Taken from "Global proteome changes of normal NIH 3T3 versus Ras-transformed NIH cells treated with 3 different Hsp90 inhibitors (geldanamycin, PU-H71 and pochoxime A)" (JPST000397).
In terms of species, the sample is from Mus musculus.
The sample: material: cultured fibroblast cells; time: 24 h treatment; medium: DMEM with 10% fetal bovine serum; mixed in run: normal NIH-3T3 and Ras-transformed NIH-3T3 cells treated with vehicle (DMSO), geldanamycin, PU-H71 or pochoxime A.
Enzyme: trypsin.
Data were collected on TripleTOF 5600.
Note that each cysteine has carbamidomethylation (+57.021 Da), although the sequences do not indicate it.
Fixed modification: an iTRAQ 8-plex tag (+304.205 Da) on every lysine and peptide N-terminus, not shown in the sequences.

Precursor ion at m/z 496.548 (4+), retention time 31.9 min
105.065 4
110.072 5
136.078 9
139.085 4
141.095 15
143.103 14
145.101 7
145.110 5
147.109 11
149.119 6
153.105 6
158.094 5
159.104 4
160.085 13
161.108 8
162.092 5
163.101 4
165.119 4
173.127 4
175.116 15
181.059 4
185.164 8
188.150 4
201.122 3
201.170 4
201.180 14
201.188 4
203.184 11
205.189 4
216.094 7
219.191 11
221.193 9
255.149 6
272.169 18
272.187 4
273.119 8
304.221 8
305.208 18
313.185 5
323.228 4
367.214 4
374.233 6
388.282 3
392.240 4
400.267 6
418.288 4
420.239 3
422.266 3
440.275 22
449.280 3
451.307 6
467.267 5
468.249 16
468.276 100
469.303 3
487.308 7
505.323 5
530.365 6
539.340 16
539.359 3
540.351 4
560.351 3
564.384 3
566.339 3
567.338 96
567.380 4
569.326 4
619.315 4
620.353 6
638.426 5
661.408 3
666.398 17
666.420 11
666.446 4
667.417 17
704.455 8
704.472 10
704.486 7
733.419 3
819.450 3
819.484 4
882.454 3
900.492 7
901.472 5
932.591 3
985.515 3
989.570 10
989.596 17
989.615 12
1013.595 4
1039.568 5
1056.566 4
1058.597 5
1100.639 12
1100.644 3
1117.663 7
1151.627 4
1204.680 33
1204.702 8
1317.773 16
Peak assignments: 175.116 y1, 272.169 y2, 704.472 y3, 819.484 y4, 932.591 y5, 989.596 y6, 1117.663 y7, 1204.702 y8, 1317.773 y9, 468.276 b1, 567.338 b2, 666.420 b3, 158.094 y1-NH3, 255.149 y2-NH3, 1100.639 y7-NH3, 440.275 a1, 539.340 a2, 638.426 a3, 173.127 internal-IS-CO, 201.122 internal-IS, 273.119 internal-SQG, 136.078 Imm-Y
Candidates, best first:
- YVVISQGLDKPR (0.99)
Mods: only the fixed ones
Monoisotopic mass: 1982.1774 Da
Share of listed intensity explained: 44%
Bonds covered: 11 of 11
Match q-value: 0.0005
From protein: Prolow-density lipoprotein receptor-related protein 1 (Lrp1, Q91ZX7)